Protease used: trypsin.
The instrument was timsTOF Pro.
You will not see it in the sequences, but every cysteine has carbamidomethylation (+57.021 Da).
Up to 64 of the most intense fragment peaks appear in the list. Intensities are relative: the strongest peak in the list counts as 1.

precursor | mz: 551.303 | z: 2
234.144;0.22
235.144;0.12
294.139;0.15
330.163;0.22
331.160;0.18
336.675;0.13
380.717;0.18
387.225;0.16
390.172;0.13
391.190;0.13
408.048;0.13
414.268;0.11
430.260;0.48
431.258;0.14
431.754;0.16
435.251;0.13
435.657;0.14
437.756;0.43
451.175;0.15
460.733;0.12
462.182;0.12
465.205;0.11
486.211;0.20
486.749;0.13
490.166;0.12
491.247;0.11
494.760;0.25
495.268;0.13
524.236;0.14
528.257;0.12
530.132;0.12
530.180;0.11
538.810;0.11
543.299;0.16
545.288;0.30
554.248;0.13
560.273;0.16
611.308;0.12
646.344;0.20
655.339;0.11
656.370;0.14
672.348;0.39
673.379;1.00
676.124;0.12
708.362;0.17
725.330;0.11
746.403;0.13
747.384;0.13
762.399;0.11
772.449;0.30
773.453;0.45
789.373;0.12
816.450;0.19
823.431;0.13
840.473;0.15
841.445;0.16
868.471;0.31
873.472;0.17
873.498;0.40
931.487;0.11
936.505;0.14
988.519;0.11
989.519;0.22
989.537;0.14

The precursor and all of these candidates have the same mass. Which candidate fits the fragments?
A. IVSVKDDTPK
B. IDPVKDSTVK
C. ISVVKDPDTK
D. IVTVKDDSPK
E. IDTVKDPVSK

E, peptide IDTVKDPVSK.

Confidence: 0.99
Explained peaks:
mz,ion
234.144,y2
330.163,b3
336.675,b6(2+)
430.260,y4
494.760,y9(2+)
528.257,y5-17
545.288,y5
672.348,b6
673.379,y6
772.449,y7
840.473,a8
868.471,b8
873.498,y8
988.519,y9